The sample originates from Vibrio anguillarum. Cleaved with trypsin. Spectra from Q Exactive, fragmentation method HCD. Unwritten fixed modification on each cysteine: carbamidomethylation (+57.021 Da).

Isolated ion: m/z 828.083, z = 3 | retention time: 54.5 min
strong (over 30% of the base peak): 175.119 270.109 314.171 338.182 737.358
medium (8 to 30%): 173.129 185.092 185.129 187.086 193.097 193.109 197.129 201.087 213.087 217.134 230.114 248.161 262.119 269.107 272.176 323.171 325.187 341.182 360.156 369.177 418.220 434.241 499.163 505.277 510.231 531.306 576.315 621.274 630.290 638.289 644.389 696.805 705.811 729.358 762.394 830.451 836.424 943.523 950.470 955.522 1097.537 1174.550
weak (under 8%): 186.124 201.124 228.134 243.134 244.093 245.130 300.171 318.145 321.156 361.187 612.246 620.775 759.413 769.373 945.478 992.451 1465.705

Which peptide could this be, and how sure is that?
LAEIFSEAGVPDGVFNVVQGDYR
Confidence: very high

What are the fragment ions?
175.12: y1, 185.13: b2, 228.13: int AGV, 270.11: int PDG, 314.17: b3, 321.16: y2-17, 325.19: int AGVP, 338.18: y2, 361.19: int VFN, 369.18: int GVPD, 510.23: y4, 630.29: int PDGVFN, 638.29: y5, 737.36: y6, 836.42: y7, 950.47: y8, 1097.54: y9, 1465.71: y13

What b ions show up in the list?
b2 and b3.